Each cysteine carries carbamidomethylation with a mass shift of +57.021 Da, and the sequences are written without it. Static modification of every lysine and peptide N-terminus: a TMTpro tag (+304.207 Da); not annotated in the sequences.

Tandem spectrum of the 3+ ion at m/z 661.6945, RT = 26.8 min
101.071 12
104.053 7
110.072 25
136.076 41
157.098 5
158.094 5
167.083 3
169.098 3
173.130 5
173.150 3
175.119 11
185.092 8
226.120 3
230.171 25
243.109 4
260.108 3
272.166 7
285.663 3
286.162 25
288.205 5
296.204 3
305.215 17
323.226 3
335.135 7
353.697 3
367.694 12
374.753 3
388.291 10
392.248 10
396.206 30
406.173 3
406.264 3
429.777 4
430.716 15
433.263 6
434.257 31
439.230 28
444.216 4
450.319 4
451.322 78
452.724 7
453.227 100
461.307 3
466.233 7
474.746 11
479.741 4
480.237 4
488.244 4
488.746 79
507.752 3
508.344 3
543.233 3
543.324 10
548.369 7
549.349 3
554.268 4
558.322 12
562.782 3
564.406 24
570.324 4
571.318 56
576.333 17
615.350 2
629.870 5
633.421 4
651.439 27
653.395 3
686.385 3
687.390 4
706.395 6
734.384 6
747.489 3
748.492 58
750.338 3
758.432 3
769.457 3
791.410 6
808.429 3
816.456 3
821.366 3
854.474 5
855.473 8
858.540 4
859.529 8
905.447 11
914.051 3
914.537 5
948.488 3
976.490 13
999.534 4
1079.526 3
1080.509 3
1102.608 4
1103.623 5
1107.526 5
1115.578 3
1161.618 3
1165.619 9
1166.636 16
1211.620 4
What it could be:
- EHYGNAMQPSIK (prob. 99%)
Mods: only the fixed ones
Elemental formula: C75[13C]14H141N19[15N]4O25S
Monoisotopic mass: 1982.0541 Da
Cleavages seen: 11 of 11
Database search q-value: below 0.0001
Organism: Mus musculus
Observed mass: 1982.062 Da
Ions assigned:
ion	m/z
b5^2+	453.227
b6^2+	488.746
y1	451.322
y4	748.492
b2	571.318
imm. Y	136.076
b1	434.257
b4^2+	396.206
y3	651.439
imm. H	110.072
b2^2+	286.162
y2	564.406
tag ion	305.215
b6	976.490
b3^2+	367.694
imm. Q	101.071
b5	905.447
a2	543.324
y5-17	859.529
int PS	185.092
imm. M	104.053
int YGN	335.135
b3	734.384
b4	791.410
int PS-28	157.098
b7	1107.526
y5-18^2+	429.777
b6-17^2+	480.237
b7^2+	554.268
int GNA	243.109
b6-18^2+	479.741
y5-18	858.540
a6	948.488
int MQ	260.108
a7	1079.526
int QP	226.120
int PS-18	167.083
y4^2+	374.753
int YGNA	406.173
a1	406.264

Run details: Source species: Mus musculus. Sample details: material: medial prefrontal cortex. Protease for the digest: trypsin. What were the spectra measured on? Orbitrap Fusion Lumos.